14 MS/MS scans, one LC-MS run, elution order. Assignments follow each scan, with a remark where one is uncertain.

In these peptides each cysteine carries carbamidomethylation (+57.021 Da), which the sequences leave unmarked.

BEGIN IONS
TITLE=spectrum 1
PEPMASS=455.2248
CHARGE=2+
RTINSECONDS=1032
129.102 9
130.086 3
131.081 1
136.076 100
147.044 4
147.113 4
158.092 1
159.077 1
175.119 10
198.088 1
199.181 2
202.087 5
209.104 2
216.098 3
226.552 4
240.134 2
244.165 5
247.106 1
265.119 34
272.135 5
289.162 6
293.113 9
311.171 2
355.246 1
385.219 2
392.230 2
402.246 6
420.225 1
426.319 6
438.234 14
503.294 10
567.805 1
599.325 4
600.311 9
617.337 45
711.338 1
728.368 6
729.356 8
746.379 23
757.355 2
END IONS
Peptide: YENTINR, 99%
Precursor error: -0.2 ppm | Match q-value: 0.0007 | Species: Fervidobacterium pennivorans
Peak annotations: y1 +R 175.119 | y2 +N 289.162 | y3 +I 402.246 | y4 +T 503.294 | y5 +N 617.337 | y6 +E 746.379 | b2 +YE 293.113 | y1-NH3 158.092 | y2-NH3 272.135 | y3-NH3 385.219 | y5-H2O 599.325 | y5-NH3 600.311 | y6-H2O 728.368 | y6-NH3 729.356 | a2 265.119 | NT-H2O internal 198.088 | NT internal 216.098 | imm Y 136.076

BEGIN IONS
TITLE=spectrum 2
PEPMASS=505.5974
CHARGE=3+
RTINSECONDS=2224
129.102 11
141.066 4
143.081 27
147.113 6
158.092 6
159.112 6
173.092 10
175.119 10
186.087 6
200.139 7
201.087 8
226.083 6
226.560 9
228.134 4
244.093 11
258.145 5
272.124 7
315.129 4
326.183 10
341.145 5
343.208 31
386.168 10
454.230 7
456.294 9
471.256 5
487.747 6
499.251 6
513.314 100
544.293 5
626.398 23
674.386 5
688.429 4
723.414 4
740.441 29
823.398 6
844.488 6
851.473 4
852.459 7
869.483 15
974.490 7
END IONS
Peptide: AEQVIAAAEREAEK, 90%
Precursor error: -2.2 ppm | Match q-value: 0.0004 | Species: Fervidobacterium pennivorans
Peak annotations: y1 +K 147.113 | y9 974.490 | y9++ 487.747 | y10++ +I 544.293 | b2 +AE 201.087 | y1-H2O 129.102 | y2-H2O 258.145 | a2 173.092
Likely also present: AAENIGLPAR [z=2] - b2 143.081 | y1 175.119 | b3 272.124 | y3 343.208 | b4 386.168 | y4 456.294 | b5 499.251 | y5 513.314 | y6 626.398 | y7 740.441 | y8 869.483

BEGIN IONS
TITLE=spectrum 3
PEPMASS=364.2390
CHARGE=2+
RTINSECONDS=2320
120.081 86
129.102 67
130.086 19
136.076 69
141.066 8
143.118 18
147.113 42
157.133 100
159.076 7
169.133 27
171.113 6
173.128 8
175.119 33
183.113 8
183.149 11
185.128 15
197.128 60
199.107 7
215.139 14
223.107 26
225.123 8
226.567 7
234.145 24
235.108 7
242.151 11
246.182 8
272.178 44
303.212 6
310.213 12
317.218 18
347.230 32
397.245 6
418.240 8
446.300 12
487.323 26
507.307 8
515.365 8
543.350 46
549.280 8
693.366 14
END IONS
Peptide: AIPVLSK, 98%
Precursor error: -0.7 ppm | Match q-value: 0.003 | Species: Fervidobacterium pennivorans
Peak annotations: y1 +K 147.113 | y2 +S 234.145 | y3 +L 347.230 | y4 +V 446.300 | y5 +P 543.350 | y5++ 272.178 | b2 +AI 185.128 | y1-H2O 129.102 | y1-NH3 130.086 | y4-NH3++ 215.139 | a2 157.133 | IPV internal 310.213 | PVLS internal 397.245

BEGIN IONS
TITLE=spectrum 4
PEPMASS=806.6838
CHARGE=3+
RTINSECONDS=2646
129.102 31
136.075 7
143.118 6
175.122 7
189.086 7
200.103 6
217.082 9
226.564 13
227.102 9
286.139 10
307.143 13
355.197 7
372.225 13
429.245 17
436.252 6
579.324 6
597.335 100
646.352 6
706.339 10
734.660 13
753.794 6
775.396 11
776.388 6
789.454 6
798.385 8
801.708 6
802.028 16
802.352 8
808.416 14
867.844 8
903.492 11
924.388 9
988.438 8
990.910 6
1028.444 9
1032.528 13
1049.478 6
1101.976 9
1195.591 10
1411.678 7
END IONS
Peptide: TDPEKILDCTGCGYETCRDK, 90%
Precursor error: -0.1 ppm | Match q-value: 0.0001 | Species: Fervidobacterium pennivorans
Peak annotations: y8 1028.444 | y12++ 753.794 | y14++ +LD 867.844 | y15++ +I 924.388 | y16++ +K 988.438 | y18+++ +PE 734.660 | b2 +TD 217.082 | b5++ +PEK 286.139 | y1-H2O 129.102 | a2 189.086 | imm Y 136.075

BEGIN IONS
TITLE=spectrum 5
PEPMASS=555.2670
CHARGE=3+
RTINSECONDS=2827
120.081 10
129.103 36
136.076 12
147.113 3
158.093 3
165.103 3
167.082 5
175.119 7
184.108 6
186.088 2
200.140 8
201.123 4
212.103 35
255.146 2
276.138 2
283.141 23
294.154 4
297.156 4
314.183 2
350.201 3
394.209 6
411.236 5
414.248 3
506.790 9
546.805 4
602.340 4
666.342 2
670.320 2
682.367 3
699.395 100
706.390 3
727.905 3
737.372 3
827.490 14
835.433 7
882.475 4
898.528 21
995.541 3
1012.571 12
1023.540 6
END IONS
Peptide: KTYNYEQAMM(ox)QLK, 45%; KTYNYEQAM(ox)MQLK, 40%
Localization is not certain.
Species: Fervidobacterium pennivorans
Peak annotations, taking the likeliest candidate: y1 +K 147.113 | y5 666.342 | y6 +A 737.372 | b5 670.320 | y1-H2O 129.103 | imm Y 136.076

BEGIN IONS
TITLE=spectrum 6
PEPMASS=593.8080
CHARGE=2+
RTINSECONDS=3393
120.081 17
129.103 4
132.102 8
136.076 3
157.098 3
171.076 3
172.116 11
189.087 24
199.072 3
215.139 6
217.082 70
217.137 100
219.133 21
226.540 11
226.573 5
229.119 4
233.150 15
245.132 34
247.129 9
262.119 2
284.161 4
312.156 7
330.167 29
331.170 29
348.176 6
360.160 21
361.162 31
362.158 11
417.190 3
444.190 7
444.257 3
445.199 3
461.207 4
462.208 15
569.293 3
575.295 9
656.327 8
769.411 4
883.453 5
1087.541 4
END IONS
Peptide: VGFNLSYSATK, 90%
Precursor error: -1.3 ppm | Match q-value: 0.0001 | Species: Fervidobacterium pennivorans
Peak annotations: y5 569.293 | y6 +S 656.327 | y7 +L 769.411 | y8 +N 883.453 | y10 +GF 1087.541 | b2 +VG 157.098 | a2 129.103 | imm F 120.081 | imm Y 136.076

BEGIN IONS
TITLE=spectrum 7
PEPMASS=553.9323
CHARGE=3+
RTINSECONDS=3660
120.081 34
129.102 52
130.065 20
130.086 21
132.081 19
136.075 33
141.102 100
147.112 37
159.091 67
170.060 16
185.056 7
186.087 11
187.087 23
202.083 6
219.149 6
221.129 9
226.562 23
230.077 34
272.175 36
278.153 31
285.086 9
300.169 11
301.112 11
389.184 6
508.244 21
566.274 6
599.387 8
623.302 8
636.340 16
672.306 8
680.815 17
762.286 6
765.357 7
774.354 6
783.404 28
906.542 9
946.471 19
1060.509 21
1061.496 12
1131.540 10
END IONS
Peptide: LWDNANYFKTEMK, 99%
Precursor error: -0.7 ppm | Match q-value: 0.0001 | Species: Fervidobacterium pennivorans
Peak annotations: y1 +K 147.112 | y2 +M 278.153 | y4 +TE 508.244 | y5 +K 636.340 | y6 +F 783.404 | y7 +Y 946.471 | y8 +N 1060.509 | y9 +A 1131.540 | y9++ 566.274 | y10++ +N 623.302 | y11++ +D 680.815 | b2 +LW 300.169 | y1-H2O 129.102 | y1-NH3 130.086 | y3-H2O 389.184 | y11-NH3++ 672.306 | a2 272.175 | NA internal 186.087 | DN-CO internal 202.083 | DN internal 230.077 | DNA internal 301.112 | imm F 120.081 | imm Y 136.075 | imm W 159.091

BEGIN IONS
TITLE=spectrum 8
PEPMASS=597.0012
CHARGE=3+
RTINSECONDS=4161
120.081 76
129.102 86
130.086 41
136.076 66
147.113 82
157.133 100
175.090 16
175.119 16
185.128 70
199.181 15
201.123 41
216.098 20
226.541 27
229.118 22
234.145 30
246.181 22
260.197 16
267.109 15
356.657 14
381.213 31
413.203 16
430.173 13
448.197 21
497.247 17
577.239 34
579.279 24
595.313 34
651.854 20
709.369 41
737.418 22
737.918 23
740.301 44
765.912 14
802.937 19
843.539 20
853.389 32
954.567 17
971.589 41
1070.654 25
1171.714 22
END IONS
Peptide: IAMGSGTTVQDINKLLK, 99%
Precursor error: +0.1 ppm | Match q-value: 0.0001 | Species: Fervidobacterium pennivorans
Peak annotations: y1 +K 147.113 | y2 +L 260.197 | y8 971.589 | y9 +V 1070.654 | y10 +T 1171.714 | y14++ 737.418 | y15++ +M 802.937 | b2 +IA 185.128 | y1-H2O 129.102 | y1-NH3 130.086 | y8-NH3 954.567 | a2 157.133 | y14++ M+1 737.918

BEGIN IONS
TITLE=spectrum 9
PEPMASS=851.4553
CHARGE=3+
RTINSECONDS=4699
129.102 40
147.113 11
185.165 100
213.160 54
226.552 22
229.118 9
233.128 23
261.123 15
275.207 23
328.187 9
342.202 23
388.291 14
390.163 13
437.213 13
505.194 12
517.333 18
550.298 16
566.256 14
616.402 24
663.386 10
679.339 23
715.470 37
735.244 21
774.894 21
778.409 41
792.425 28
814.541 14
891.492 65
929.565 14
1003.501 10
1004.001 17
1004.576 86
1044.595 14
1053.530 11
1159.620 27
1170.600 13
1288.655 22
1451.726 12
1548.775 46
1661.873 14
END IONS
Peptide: IVELADHILPYEDDDVVVEIKK, 99%
Precursor error: +0.8 ppm | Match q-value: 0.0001 | Species: Fervidobacterium pennivorans
Peak annotations: y1 +K 147.113 | y2 +K 275.207 | y3 +I 388.291 | y4 +E 517.333 | y5 +V 616.402 | y6 +V 715.470 | y7 +V 814.541 | y8 +D 929.565 | y9 +D 1044.595 | y10 +D 1159.620 | y11 +E 1288.655 | y12 +Y 1451.726 | y13 +P 1548.775 | y13++ 774.894 | y14 +L 1661.873 | y20++ 1170.600 | b2 +IV 213.160 | b3 +E 342.202 | b7 778.409 | b8 +I 891.492 | b9 +L 1004.576 | y1-H2O 129.102 | a2 185.165 | VE internal 229.118 | PY-CO internal 233.128 | PY internal 261.123 | VVE internal 328.187 | PYE internal 390.163 | LADH internal 437.213 | PYED internal 505.194 | PYEDDD internal 735.244

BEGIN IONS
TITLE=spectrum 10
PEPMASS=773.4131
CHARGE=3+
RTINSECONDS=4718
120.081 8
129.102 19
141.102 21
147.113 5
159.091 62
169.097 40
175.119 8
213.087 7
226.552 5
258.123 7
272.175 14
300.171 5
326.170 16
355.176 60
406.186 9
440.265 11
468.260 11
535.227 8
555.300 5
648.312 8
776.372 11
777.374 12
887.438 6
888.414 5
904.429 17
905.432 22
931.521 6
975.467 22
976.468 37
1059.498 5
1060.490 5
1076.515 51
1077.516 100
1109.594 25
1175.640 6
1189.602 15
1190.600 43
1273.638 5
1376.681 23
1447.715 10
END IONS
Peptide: KGVEMPPFEKPFPQDAFLIK, 60%
Peak annotations: y1 +K 147.113 | y8 931.521 | y10 +PF 1175.640 | y1-H2O 129.102 | b2-NH3 169.097 | imm F 120.081

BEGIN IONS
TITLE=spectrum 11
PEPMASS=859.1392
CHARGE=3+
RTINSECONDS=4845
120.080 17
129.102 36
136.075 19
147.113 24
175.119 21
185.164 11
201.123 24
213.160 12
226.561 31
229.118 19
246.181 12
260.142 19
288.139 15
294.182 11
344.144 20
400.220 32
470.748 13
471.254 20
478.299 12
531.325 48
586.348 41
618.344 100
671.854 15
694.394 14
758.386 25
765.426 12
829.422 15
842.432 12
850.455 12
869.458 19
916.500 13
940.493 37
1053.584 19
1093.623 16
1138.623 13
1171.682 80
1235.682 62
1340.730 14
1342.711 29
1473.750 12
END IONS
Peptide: VGMPKENIALSTVPPVIAPLPEM(ox)R, 90%
Precursor error: +1.7 ppm | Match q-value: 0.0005 | Species: Fervidobacterium pennivorans
Peak annotations: y1 +R 175.119 | y6 758.386 | y7 +A 829.422 | y10 +PVI 1138.623 | y11 +P 1235.682 | y11++ 618.344 | b3 +VGM 288.139 | b8 869.458 | b9 +A 940.493 | b9++ 470.748 | b10 +L 1053.584 | b13 +STV 1340.730 | y7-CH4SO 765.426 | y11-CH4SO 1171.682 | y11-CH4SO++ 586.348 | a2 129.102 | a3 260.142 | VI-CO internal 185.164 | LS internal 201.123 | VI internal 213.160 | VPP internal 294.182 | PPVIA internal 478.299

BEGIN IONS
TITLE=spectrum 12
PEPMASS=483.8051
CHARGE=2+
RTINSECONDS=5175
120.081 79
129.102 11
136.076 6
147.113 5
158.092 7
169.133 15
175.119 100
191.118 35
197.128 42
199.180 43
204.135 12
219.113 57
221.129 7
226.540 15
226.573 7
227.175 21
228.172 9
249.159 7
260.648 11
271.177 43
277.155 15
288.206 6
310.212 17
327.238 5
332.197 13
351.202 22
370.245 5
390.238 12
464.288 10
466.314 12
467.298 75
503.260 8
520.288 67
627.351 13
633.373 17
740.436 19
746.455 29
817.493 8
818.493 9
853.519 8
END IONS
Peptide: ILIYLFGK, 99%
Precursor error: +0.7 ppm | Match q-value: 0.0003 | Species: Fervidobacterium pennivorans
Peak annotations: y1 +K 147.113 | y2 +G 204.135 | y3 +F 351.202 | y4 +L 464.288 | y5 +Y 627.351 | y6 +I 740.436 | y7 +L 853.519 | b2 +IL 227.175 | y1-H2O 129.102 | a2 199.180 | LIY internal 390.238 | imm F 120.081 | imm Y 136.076
Likely also present: FALLPFTR [z=2] - y1 175.119 | b2 219.113 | b3 332.197 | y4 520.288 | y5 633.373 | y6 746.455 | y7 817.493

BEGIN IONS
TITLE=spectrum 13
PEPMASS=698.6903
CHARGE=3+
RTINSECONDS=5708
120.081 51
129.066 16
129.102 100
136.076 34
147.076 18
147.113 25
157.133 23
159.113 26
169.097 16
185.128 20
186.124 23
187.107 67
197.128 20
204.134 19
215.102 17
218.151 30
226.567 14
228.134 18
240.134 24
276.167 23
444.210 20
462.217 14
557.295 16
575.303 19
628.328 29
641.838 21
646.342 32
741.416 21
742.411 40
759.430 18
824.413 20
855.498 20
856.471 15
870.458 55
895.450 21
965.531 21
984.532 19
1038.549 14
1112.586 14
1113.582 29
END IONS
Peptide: GAVASEEVLTEIASQYELGK, 90%
Precursor error: -1.8 ppm | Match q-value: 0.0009 | Species: Fervidobacterium pennivorans
Peak annotations: y1 +K 147.113 | y2 +G 204.134 | y3++ +L 159.113 | y7 824.413 | y8 +A 895.450 | b2 +GA 129.066 | b3 +V 228.134 | y1-H2O 129.102 | y2-H2O 186.124 | y2-NH3 187.107 | imm Y 136.076

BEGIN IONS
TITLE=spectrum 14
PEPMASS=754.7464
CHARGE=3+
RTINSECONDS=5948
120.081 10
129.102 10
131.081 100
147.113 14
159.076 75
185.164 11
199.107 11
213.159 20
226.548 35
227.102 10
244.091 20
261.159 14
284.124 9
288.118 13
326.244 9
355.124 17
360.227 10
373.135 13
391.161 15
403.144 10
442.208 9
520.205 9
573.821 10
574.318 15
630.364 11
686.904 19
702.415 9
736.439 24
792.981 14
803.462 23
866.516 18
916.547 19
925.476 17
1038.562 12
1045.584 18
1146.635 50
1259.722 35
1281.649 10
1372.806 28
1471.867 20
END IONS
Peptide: SAEDQFIVLLTEITKENALK, 99%
Precursor error: +0.8 ppm | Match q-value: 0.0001 | Species: Fervidobacterium pennivorans
Peak annotations: y1 +K 147.113 | y5 574.318 | y6 +K 702.415 | y7 +T 803.462 | y8 +I 916.547 | y9 +E 1045.584 | y10 +T 1146.635 | y10++ 573.821 | y11 +L 1259.722 | y11++ 630.364 | y12 +L 1372.806 | y12++ 686.904 | y13 +V 1471.867 | y13++ 736.439 | y14++ +I 792.981 | y15++ +F 866.516 | b2 +SA 159.076 | b3 +E 288.118 | b4 +D 403.144 | y1-H2O 129.102 | a2 131.081 | IV-CO internal 185.164 | IV internal 213.159 | DQ internal 244.091 | FI internal 261.159 | IVL internal 326.244 | EDQ-H2O internal 355.124 | FIV internal 360.227 | EDQ internal 373.135 | DQF internal 391.161 | EDQF internal 520.205 | imm F 120.081

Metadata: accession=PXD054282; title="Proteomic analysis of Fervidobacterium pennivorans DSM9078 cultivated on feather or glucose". organism=Fervidobacterium pennivorans DSM 9078. The sample: strain: DSM 9078; genome: CP003260. The protease here was trypsin. The data come from Orbitrap Exploris 480.